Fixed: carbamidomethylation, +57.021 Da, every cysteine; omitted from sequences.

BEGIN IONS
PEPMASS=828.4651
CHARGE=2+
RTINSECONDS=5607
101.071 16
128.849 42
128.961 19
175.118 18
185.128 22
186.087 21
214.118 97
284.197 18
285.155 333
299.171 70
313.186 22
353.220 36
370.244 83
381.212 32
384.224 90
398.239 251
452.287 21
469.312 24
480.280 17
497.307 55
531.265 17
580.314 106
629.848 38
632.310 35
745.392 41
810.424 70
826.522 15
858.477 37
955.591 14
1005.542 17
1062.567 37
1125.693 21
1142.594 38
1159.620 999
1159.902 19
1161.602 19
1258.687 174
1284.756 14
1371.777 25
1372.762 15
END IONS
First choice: VNAIVPGFLLTNQNR
Certainty: 0.99
Matched intensity: 86%
Cleavages seen: 11 of 14
Peak labels:
175.118	y1
531.265	y4
632.310	y5
745.392	y6
858.477	y7
1005.542	y8
1062.567	y9
1159.620	y10
580.314	y10++
1258.687	y11
629.848	y11++
1371.777	y12
214.118	b2
285.155	b3
398.239	b4
497.307	b5
1142.594	y10-NH3
381.212	b4-NH3
480.280	b5-NH3
370.244	a4
469.312	a5
185.128	internal AI
186.087	internal NA
284.197	internal AIV
299.171	internal NAI
101.071	Q immonium

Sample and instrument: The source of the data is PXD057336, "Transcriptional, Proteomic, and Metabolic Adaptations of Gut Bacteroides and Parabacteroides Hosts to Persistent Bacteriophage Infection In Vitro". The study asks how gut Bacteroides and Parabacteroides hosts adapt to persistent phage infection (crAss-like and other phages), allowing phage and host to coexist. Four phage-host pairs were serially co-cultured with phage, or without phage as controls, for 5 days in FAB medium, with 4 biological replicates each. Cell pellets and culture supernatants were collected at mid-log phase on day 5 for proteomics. Enzyme used for proteolysis: trypsin. Fragmentation was carried out by HCD, with Orbitrap Exploris 480 as the instrument.